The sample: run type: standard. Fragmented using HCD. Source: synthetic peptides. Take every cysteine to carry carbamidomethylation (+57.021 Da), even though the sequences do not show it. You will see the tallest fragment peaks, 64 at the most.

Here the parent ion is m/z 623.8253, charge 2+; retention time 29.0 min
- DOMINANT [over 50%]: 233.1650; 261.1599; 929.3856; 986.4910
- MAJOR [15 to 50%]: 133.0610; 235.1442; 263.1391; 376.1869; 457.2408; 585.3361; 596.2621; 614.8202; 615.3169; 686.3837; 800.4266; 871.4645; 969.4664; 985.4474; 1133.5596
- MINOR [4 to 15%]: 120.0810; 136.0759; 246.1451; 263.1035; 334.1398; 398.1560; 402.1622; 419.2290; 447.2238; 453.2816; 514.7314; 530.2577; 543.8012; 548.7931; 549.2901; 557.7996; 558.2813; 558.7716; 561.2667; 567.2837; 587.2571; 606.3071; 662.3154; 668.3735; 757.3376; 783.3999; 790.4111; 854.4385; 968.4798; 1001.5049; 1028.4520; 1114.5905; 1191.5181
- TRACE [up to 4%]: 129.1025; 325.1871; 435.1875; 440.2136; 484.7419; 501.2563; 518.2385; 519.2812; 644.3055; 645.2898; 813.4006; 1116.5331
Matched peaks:
mz,ion
133.0610,y1 +N
246.1451,y2 +L
457.2408,y4 +PN
585.3361,y5 +K
686.3837,y6 +T
800.4266,y7 +N
871.4645,y8 +A
986.4910,y9 +D
1133.5596,y10 +F
567.2837,y10++
261.1599,b2 +IF
376.1869,b3 +D
447.2238,b4 +A
561.2667,b5 +N
662.3154,b6 +T
790.4111,b7 +K
1001.5049,b9 +PN
501.2563,b9++
1114.5905,b10 +L
557.7996,b10++
440.2136,y4-NH3
668.3735,y6-H2O
783.3999,y7-NH3
854.4385,y8-NH3
968.4798,y9-H2O
969.4664,y9-NH3
484.7419,y9-H2O++
1116.5331,y10-NH3
558.2813,y10-H2O++
558.7716,y10-NH3++
644.3055,b6-H2O
645.2898,b6-NH3
548.7931,b10-H2O++
549.2901,b10-NH3++
233.1650,a2
419.2290,a4
614.8202,precursor-H2O++
615.3169,precursor-NH3++
263.1035,FD internal
325.1871,PNL internal
334.1398,FDA internal
402.1622,DANT internal
453.2816,KPNL internal
120.0810,imm(F)
Matches:
1) IFDANTKPNLN (99%)
Modifications: none
Calculated monoisotopic mass: 1245.6354 Da
Precursor error: +0.6 ppm
Explained intensity: 71%
Cleavages seen: 9 of 10
Order not shown by the fragments: P8-N9